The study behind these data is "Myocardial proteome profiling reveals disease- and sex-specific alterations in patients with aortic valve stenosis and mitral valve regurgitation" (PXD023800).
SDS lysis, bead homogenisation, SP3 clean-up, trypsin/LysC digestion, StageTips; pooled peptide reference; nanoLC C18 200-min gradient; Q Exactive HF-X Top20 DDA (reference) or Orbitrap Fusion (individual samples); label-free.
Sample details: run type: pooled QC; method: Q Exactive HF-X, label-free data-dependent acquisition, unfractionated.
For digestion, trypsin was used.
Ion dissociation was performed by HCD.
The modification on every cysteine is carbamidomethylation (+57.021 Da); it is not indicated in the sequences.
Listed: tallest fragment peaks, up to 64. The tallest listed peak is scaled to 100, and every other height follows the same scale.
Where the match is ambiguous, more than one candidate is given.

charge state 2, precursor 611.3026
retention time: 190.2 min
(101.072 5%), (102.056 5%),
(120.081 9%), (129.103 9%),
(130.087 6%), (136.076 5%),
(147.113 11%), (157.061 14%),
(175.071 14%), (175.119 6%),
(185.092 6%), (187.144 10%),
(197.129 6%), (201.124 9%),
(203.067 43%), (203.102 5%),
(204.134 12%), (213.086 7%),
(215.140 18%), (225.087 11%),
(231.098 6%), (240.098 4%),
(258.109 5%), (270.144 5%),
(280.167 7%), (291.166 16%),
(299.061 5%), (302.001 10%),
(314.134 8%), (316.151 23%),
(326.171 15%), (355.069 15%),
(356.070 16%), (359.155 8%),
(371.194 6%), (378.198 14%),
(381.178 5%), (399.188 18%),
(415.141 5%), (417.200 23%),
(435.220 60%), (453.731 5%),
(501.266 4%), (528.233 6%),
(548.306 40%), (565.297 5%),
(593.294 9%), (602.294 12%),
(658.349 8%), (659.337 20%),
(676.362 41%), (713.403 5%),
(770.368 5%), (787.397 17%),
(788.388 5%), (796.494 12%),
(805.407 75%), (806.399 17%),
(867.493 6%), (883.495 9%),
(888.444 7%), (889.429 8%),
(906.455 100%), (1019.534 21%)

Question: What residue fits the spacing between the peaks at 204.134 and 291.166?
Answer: With a residue mass of 87.032, serine (S) matches the gap of 87.032.

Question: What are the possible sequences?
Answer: SDLTEQLGSSGK
How sure: 99%

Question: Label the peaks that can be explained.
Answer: 147.113 is y1, 204.134 is y2, 291.166 is y3, 378.198 is y4, 435.220 is y5, 548.306 is y6, 676.362 is y7, 805.407 is y8, 906.455 is y9, 453.731 is y9++, 1019.534 is y10, 203.067 is b2, 316.151 is b3, 417.200 is b4, 129.103 is y1-H2O, 130.087 is y1-NH3, 658.349 is y7-H2O, 659.337 is y7-NH3, 788.388 is y8-NH3, 888.444 is y9-H2O, 889.429 is y9-NH3, 501.266 is y10-H2O++, 399.188 is b4-H2O, 528.233 is b5-H2O, 770.368 is b7-NH3, 175.071 is a2, 602.294 is p-H2O++, 187.144 is LT-CO internal, 197.129 is LT-H2O internal, 203.102 is TE-CO internal, 213.086 is TE-H2O internal, 215.140 is LT internal, 231.098 is TE internal, 240.098 is EQ-H2O internal, 258.109 is EQ internal, 359.155 is TEQ internal, 371.194 is EQL internal, 101.072 is Imm-Q, 102.056 is Imm-E

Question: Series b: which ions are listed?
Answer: b2, b3 and b4.